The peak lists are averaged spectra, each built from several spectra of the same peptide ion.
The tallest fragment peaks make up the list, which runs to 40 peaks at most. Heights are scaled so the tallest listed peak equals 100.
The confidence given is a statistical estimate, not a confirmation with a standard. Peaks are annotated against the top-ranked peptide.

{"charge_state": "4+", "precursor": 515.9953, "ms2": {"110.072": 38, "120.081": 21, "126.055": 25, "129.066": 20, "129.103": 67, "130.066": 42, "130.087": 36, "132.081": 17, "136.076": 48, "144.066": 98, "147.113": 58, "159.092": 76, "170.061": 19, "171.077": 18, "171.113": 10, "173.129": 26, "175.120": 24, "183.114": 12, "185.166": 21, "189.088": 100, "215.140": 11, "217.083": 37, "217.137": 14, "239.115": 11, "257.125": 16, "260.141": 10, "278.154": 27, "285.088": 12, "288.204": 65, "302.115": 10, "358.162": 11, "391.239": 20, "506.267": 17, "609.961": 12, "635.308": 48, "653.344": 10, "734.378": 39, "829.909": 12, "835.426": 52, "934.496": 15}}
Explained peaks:
147.11  y1 +K
278.15  y2 +M
391.24  y3 +L
506.27  y4 +D
635.31  y5 +E
734.38  y6 +V
835.43  y7 +T
934.50  y8 +V
653.34  y12++
829.91  y15++ +DTH
217.08  b2 +DT
129.10  y1-H2O
130.09  y1-NH3
260.14  y2-H2O
189.09  a2
239.12  TH internal
302.12  WD internal
358.16  EDL internal
110.07  immonium H
159.09  immonium W
Sequences that fit:
* DTWDTHGGKEVTVEDLMK (99%)
Modified residues: none
Formula: C88H137N23O32S
Intensity explained: 57%
Bond coverage: 11 of 17
Protein match: Pyruvate formate-lyase 1-activating enzyme (pflA, P0A9N4)
Protein's organism: Escherichia coli

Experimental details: Sample source (organism): Escherichia coli. The technique used to fragment the peptides was HCD.